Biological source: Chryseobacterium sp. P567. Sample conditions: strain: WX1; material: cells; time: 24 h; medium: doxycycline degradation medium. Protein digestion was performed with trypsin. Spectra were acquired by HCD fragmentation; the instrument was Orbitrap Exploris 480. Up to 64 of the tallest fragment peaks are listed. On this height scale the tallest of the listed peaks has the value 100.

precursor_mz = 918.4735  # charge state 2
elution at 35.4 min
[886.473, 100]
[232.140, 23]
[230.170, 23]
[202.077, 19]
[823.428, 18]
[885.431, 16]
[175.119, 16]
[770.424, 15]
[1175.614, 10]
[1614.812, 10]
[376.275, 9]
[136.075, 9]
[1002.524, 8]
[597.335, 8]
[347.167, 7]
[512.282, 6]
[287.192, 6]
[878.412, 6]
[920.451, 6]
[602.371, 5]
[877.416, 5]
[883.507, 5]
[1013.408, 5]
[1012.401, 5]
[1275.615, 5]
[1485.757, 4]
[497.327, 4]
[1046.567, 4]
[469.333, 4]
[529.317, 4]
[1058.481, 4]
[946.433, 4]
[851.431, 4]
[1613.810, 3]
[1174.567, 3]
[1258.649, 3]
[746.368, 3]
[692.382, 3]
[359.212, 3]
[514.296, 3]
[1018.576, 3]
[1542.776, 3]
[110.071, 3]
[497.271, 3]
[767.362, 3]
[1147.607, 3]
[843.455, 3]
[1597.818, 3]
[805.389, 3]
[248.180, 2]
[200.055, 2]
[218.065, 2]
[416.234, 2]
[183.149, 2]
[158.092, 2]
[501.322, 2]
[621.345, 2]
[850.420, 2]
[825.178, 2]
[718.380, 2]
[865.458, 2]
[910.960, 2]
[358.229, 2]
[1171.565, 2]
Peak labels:
m/z 136.075: immonium Y
m/z 158.092: y1-17
m/z 175.119: y1
m/z 230.170: intact tag
m/z 287.192: b1
m/z 469.333: a3
m/z 497.271: y4-17
m/z 497.327: b3
m/z 514.296: y4
m/z 597.335: y5-64
m/z 770.424: b6
m/z 883.507: b7
m/z 886.473: parent-64^2+
m/z 1002.524: y8-64
m/z 1018.576: a8
m/z 1046.567: b8
m/z 1174.567: y10-64
m/z 1175.614: b9
m/z 1258.649: b10-64
m/z 1275.615: y11-64
m/z 1485.757: y13-64
Sequence: (+229.16)-GPITGDLYEM(+15.99)PLER
Estimated probability: 99%
Modified residues: a TMT 6/10/11-plex tag on the N-terminus and oxidation on M10
Chemical formula: C78[13C]4H131N18[15N]O26S
Precursor mass error: -0.7 ppm
Bonds covered: 8 of 13
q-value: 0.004
Observed mass: 1834.932 Da
Residues whose order the peaks leave open: P2-I3, T4-D6, P11-E13